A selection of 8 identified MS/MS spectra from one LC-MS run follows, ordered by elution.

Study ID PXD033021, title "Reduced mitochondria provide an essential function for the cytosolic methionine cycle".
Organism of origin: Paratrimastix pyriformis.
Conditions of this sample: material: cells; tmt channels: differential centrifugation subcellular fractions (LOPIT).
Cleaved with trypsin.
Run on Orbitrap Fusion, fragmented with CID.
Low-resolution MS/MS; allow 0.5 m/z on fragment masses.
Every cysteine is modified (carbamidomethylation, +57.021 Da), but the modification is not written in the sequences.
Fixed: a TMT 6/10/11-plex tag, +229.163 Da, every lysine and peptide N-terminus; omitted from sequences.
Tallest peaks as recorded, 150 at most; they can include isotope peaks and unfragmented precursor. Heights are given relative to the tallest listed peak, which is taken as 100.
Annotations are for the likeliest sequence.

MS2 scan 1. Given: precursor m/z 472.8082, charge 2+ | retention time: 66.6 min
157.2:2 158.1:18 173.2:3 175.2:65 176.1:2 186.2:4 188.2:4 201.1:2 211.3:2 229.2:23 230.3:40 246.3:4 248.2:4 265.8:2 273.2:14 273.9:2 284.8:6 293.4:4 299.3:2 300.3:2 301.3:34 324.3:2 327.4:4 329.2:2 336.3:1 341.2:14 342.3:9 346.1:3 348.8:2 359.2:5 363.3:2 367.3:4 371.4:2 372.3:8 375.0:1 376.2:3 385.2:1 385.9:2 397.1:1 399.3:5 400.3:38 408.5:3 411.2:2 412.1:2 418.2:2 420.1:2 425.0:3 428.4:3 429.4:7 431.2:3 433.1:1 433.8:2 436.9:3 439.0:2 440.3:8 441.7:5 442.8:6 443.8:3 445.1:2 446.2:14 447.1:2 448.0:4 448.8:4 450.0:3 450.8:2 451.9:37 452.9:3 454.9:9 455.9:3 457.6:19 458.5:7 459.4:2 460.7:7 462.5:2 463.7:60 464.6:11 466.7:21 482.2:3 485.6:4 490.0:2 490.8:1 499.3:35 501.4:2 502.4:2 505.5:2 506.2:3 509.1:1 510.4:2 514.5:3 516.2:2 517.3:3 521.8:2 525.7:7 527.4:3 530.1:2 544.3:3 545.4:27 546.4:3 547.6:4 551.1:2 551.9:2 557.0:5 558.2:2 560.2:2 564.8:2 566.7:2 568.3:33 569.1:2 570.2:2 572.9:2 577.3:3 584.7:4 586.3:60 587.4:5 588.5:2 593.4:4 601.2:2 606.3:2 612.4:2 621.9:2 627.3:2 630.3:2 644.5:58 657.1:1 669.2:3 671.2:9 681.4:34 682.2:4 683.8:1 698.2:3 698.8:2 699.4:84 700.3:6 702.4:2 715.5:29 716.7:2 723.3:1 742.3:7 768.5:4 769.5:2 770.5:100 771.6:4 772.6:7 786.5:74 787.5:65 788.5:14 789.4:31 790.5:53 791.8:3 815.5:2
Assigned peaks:
  175.2 y(1) +R
  359.2 y(3) +LA
  446.2 y(4) +S
  545.4 y(5) +V
  644.5 y(6) +V
  301.3 b(1) +A
  400.3 b(2) +V
  499.3 b(3) +V
  586.3 b(4) +S
  699.4 b(5) +L
  770.5 b(6) +A
  158.1 y(1)-17
  341.2 y(3)-18
  568.3 b(4)-18
  681.4 b(5)-18
  372.3 a(2)
  273.2 a(1) or y(5)^2
  463.7 parent-18^2
  447.1 y(4) 13C
  546.4 y(5) 13C
  587.4 b(4) 13C
  682.2 b(5)-18 13C
  700.3 b(5) 13C
  771.6 b(6) 13C
Likeliest peptide: AVVSLAR (confident, 99%)
Calculated mass: 943.6018 Da
Mass error: +0.1 ppm
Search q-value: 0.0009
Species: Paratrimastix pyriformis

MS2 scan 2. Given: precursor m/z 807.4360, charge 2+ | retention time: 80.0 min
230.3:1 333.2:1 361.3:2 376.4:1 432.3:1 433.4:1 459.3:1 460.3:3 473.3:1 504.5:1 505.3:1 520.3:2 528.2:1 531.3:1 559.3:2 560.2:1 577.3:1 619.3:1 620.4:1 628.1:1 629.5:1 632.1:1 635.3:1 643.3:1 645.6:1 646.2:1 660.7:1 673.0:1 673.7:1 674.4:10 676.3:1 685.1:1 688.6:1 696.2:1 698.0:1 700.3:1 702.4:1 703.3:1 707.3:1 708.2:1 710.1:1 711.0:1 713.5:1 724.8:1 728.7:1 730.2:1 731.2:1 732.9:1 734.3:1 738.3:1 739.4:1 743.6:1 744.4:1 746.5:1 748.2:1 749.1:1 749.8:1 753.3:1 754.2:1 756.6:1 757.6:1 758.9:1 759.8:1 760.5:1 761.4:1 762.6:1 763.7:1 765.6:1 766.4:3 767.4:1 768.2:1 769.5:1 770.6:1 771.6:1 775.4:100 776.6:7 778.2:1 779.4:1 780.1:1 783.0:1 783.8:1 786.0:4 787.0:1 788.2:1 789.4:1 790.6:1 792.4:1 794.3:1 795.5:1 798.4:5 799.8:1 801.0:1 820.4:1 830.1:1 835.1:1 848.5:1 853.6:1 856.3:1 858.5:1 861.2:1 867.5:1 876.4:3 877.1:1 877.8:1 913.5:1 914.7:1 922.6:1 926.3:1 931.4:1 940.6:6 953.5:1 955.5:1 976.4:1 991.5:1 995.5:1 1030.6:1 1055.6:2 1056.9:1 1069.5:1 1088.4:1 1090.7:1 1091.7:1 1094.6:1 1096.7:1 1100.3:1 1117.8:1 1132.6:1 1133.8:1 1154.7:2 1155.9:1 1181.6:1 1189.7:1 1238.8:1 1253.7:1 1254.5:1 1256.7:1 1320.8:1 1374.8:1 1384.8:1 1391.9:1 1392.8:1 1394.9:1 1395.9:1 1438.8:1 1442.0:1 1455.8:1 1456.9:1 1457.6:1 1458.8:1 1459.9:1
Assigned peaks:
  766.4 y(5)
  940.6 y(7) +SS
  460.3 b(2) +MV
  674.4 b(4) +VD
  798.4 parent-18^2
  767.4 y(5) 13C
Likeliest peptide: MVVDSSM[+15.9949]VSGK (confident, 99%)
Calculated mass: 1612.8570 Da
Mass error: +0.3 ppm
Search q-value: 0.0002
Species: Paratrimastix pyriformis

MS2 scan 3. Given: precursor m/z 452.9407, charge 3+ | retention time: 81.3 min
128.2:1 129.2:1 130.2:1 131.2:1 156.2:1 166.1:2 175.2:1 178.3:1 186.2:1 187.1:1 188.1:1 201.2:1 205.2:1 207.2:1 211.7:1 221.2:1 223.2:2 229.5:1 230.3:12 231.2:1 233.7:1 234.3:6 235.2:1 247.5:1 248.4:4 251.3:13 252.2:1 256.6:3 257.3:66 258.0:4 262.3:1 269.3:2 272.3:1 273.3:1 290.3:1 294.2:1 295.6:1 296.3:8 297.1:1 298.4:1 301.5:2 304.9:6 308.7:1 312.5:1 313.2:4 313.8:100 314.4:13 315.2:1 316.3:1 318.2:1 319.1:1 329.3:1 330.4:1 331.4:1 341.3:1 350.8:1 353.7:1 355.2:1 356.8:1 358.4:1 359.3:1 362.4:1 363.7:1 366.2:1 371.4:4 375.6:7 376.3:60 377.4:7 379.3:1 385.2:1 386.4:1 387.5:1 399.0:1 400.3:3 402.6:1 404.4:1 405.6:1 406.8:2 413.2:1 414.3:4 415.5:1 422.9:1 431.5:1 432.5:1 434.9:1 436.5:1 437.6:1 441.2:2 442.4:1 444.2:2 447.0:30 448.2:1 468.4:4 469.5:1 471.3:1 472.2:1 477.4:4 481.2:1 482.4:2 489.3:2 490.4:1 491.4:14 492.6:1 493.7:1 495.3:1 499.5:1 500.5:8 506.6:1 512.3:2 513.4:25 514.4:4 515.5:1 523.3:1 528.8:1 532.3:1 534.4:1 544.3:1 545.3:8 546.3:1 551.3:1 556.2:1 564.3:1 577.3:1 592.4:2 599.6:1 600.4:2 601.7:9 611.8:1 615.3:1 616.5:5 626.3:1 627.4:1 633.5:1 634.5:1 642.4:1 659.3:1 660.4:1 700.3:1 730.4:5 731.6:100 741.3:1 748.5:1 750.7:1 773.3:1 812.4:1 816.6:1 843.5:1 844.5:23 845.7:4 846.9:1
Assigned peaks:
  376.3 y(1) +K
  513.4 y(2) +H
  257.3 y(2)^2
  313.8 y(3)^2 +L
  371.4 y(4)^2 +D
  414.3 b(2) +AL
  545.3 b(3) +M
  616.5 b(4) +A
  731.6 b(5) +D
  844.5 b(6) +L
  491.4 b(7)^2 +H
  482.4 b(7)-18^2
  447.0 parent-18^3
  377.4 y(1) 13C
  514.4 y(2) 13C
  546.3 b(3) 13C
  845.7 b(6) 13C
Likeliest peptide: ALMADLHK (confident, 99%)
Calculated mass: 1355.8001 Da
Mass error: +0.1 ppm
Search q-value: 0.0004
Species: Paratrimastix pyriformis

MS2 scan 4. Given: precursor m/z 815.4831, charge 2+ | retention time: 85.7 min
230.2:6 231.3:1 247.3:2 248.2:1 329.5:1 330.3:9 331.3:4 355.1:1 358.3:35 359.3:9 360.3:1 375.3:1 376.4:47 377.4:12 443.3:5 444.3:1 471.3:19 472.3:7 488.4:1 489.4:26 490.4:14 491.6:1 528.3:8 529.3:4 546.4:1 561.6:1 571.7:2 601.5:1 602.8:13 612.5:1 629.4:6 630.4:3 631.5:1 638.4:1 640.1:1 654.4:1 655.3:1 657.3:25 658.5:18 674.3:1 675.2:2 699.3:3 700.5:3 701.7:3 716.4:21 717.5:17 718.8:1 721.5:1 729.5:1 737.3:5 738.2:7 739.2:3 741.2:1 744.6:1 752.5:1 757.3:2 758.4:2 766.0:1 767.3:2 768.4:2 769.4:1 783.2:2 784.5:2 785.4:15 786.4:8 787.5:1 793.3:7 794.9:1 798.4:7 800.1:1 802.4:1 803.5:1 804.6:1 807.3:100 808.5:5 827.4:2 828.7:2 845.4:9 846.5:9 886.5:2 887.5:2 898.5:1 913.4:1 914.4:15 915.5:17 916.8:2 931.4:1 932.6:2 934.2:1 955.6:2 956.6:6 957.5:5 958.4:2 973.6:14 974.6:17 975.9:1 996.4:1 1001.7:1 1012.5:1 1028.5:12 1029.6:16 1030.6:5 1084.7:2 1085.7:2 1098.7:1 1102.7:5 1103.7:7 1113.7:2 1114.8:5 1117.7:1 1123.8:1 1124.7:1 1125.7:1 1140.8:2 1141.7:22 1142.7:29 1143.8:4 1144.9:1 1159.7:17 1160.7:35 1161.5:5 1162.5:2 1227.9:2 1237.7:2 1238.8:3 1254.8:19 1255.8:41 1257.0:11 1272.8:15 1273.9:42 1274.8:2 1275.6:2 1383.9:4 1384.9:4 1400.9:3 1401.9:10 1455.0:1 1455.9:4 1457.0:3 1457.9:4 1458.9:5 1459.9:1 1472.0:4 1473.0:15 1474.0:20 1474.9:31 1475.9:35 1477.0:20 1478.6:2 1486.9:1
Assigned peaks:
  376.4 y(1) +K
  489.4 y(2) +I
  716.4 y(4) +NI
  845.4 y(5) +E
  973.6 y(6) +Q
  1102.7 y(7) +E
  1159.7 y(8) +G
  1272.8 y(9) +L
  358.3 b(1) +Q
  471.3 b(2) +L
  528.3 b(3) +G
  657.3 b(4) +E
  785.4 b(5) +Q
  914.4 b(6) +E
  1028.5 b(7) +N
  955.6 y(6)-18
  956.6 y(6)-17
  1085.7 y(7)-17
  1142.7 y(8)-17
  1237.7 b(9)-17
  330.3 a(1)
  443.3 a(2)
  629.4 a(4)
  886.5 a(6)
  1113.7 a(8)
  1141.7 b(8) or y(8)-18
  1254.8 b(9) or y(9)-18
  807.3 parent-17^2
  377.4 y(1) 13C
  529.3 b(3) 13C
  786.4 b(5) 13C
  1143.8 y(8)-17 13C
Likeliest peptide: QLGEQENIIK (confident, 99%)
Calculated mass: 1628.9503 Da
Mass error: +0.8 ppm
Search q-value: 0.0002
Species: Paratrimastix pyriformis

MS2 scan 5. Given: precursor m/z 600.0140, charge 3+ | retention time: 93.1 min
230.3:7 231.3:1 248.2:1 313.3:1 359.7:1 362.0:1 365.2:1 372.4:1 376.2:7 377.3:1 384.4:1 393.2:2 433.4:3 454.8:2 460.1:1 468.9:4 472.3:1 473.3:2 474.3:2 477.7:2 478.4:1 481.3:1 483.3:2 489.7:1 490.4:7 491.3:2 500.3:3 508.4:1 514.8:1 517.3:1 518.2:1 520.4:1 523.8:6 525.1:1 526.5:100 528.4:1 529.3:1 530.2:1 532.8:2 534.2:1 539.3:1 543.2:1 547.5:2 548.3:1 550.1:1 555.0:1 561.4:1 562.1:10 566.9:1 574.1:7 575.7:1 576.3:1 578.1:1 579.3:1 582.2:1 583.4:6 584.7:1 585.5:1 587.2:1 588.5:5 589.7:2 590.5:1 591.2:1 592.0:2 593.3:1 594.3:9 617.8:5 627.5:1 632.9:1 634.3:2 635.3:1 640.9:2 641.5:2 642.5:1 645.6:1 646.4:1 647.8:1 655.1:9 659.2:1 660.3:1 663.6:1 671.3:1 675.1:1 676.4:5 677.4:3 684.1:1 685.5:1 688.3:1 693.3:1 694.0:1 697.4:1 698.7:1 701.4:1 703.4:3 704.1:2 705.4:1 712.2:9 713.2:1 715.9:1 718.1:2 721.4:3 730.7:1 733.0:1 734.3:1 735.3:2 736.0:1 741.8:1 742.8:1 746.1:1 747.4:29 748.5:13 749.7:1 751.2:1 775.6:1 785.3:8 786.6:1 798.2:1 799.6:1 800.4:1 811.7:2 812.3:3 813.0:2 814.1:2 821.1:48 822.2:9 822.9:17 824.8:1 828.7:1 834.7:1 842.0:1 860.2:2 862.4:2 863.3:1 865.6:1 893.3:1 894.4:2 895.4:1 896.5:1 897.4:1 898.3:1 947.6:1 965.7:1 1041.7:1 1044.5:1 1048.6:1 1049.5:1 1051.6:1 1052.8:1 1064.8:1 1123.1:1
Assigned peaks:
  376.2 y(1) +K
  490.4 y(2) +N
  676.4 y(3) +W
  747.4 y(4) +A
  862.4 y(5) +D
  468.9 b(3)^2 +YKW
  526.5 b(4)^2 +D
  562.1 b(5)^2 +A
  655.1 b(6)^2 +W
  712.2 b(7)^2 +N
  473.3 y(2)-17
  594.3 parent-18^3
  377.3 y(1) 13C
  491.3 y(2) 13C
  677.4 y(3) 13C
  748.5 y(4) 13C
  863.3 y(5) 13C
Likeliest peptide: YKWDAWNK (confident, 99%)
Calculated mass: 1797.0182 Da
Mass error: +1.1 ppm
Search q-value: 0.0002
Species: Paratrimastix pyriformis

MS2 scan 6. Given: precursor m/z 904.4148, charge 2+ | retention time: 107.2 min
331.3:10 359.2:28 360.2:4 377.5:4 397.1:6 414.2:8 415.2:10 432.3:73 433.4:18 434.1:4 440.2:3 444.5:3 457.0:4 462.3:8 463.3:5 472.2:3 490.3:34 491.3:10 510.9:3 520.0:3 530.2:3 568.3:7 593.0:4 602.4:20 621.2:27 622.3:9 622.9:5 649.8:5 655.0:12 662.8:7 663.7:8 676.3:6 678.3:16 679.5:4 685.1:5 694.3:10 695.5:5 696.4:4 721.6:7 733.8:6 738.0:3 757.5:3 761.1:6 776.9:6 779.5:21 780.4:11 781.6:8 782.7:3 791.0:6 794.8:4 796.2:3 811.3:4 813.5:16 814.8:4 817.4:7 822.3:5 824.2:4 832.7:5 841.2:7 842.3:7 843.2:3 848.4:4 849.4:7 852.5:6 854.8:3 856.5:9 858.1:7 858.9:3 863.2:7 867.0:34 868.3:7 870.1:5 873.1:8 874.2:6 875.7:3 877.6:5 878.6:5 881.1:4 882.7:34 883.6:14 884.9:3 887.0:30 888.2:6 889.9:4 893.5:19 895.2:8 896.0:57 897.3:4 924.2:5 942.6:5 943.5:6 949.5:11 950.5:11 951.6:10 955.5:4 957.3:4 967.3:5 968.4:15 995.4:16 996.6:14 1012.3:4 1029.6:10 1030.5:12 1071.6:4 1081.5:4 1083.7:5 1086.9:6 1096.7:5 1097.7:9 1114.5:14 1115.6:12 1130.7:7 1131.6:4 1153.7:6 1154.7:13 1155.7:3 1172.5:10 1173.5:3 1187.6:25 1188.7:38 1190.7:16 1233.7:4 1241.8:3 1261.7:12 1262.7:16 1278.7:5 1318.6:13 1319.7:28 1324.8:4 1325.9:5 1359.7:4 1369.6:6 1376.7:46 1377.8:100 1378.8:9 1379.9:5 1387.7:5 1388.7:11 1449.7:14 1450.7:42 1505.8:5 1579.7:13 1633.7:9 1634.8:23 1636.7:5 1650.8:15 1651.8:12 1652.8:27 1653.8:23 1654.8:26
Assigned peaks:
  432.3 y(3) +QER
  694.3 y(5) +FD
  942.6 y(7) +TF
  1029.6 y(8) +S
  1187.6 y(10) +GT
  1318.6 y(11) +M
  1449.7 y(12) +M
  359.2 b(1) +E
  490.3 b(2) +M
  621.2 b(3) +M
  678.3 b(4) +G
  779.5 b(5) +T
  1114.5 b(8) +STF
  1261.7 b(9) +F
  1376.7 b(10) +D
  1633.7 b(12) +QE
  414.2 y(3)-18
  415.2 y(3)-17
  848.4 b(6)-18
  949.5 b(7)-18
  1096.7 b(8)-18
  331.3 a(1)
  462.3 a(2)
  360.2 b(1) 13C
  433.4 y(3) 13C
  491.3 b(2) 13C
  622.3 b(3) 13C
  679.5 b(4) 13C
  780.4 b(5) 13C
  1115.6 b(8) 13C
Likeliest peptide: EMMGTSTFFDQER (confident, 99%)
Calculated mass: 1806.8120 Da
Mass error: +1.7 ppm
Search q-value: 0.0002
Species: Paratrimastix pyriformis

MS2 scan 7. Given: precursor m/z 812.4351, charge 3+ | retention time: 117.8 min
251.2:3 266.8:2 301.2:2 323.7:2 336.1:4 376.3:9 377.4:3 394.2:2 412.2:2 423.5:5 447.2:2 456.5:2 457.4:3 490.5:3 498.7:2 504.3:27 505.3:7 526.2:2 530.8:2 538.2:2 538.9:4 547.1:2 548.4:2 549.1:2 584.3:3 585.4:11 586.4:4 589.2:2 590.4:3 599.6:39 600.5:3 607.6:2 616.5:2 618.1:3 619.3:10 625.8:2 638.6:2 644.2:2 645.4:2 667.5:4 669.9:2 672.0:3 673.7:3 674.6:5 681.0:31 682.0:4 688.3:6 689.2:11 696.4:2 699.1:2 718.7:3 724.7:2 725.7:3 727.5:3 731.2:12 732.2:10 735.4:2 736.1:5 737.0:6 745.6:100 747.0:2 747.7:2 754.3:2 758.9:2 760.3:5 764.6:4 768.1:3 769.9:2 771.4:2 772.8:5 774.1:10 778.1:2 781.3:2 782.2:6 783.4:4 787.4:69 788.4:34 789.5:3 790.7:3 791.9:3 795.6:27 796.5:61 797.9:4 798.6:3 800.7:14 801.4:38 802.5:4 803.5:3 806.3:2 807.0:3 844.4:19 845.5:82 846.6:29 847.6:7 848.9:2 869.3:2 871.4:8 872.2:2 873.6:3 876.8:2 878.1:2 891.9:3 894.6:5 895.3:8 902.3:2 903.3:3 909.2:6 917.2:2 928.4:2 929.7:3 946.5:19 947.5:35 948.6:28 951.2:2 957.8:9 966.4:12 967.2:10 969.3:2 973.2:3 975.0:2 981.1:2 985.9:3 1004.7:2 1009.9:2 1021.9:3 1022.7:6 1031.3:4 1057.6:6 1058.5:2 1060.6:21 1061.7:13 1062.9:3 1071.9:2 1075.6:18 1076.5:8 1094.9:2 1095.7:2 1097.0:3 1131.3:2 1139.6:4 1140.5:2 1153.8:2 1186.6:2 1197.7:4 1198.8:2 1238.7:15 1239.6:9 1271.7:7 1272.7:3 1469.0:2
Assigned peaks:
  376.3 y(1) +K
  504.3 y(3) +GA
  619.3 y(4) +D
  845.5 y(6) +PE
  946.5 y(7) +T
  1075.6 y(8) +E
  1238.7 y(9) +Y
  688.3 y(10)^2 +H
  584.3 b(3) +ILQ
  947.5 b(6) +FTD
  1060.6 b(7) +L
  1197.7 b(8) +H
  599.6 b(8)^2
  681.0 b(9)^2 +Y
  745.6 b(10)^2 +E
  966.4 b(14)^2
  787.4 b(11)-18^2 or b(11)-17^2
  957.8 b(14)-18^2 or b(14)-17^2
  505.3 y(3) 13C
  846.6 y(6) 13C
  1061.7 b(7) 13C
  1076.5 y(8) 13C
  1198.8 b(8) 13C
  1239.6 y(9) 13C
Likeliest peptide: ILQFTDLHYETPEDGAK (confident, 99%)
Calculated mass: 2434.2786 Da
Mass error: +2.0 ppm
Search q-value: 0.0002
Species: Paratrimastix pyriformis

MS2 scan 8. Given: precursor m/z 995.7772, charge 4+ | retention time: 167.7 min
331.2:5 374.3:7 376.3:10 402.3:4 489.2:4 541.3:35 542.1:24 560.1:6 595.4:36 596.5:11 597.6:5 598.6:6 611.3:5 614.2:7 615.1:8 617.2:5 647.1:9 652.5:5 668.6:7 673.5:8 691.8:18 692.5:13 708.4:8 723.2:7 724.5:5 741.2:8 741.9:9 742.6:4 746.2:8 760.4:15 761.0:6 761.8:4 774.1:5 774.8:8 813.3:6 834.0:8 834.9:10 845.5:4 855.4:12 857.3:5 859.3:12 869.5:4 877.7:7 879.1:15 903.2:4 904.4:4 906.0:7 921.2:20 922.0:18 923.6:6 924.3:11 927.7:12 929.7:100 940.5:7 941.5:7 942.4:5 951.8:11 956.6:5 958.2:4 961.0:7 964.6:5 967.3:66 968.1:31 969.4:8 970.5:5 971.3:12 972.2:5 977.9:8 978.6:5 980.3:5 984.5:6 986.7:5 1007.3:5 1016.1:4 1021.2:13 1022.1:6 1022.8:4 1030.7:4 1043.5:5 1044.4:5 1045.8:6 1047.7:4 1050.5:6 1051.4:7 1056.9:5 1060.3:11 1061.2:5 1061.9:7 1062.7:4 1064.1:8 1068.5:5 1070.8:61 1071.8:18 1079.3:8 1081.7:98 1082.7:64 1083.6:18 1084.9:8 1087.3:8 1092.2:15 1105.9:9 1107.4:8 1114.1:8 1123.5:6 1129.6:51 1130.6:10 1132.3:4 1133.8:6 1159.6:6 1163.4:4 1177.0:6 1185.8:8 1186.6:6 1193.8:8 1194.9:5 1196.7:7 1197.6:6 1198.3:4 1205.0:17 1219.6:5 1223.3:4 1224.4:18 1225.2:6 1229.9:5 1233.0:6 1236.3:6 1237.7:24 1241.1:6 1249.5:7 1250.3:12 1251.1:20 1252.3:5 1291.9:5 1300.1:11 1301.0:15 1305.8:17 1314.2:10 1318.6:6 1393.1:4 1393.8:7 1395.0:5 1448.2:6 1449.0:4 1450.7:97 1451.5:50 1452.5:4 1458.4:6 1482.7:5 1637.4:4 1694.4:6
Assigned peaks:
  595.4 y(5)
  708.4 y(6) +L
  855.4 y(7) +F
  984.5 y(8) +E
  1081.7 y(9) +P
  541.3 y(9)^2
  921.2 y(14)^2
  1185.8 y(18)^2
  1250.3 y(19)^2 +E
  1300.1 y(20)^2 +V
  1193.8 y(28)^3
  331.2 b(1) +T
  402.3 b(2) +A
  614.2 b(4) +PD
  940.5 b(7) +PTQ
  1068.5 b(8) +Q
  1196.7 b(9) +Q
  1021.2 b(15)^2
  1070.8 b(16)^2 +V
  1114.1 b(17)^2 +S
  1450.7 b(21)^2
  374.3 a(2)
  834.0 y(19)^3 or y(12)^2
  596.5 y(5) 13C
  1082.7 y(9) 13C
  1197.6 b(9) 13C
Likeliest peptide: TAPDPTQQQWVEDEWVSSDKLPEFLPLLPR (confident, 99%)
Calculated mass: 3979.0773 Da
Mass error: +0.6 ppm
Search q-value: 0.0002
Species: Paratrimastix pyriformis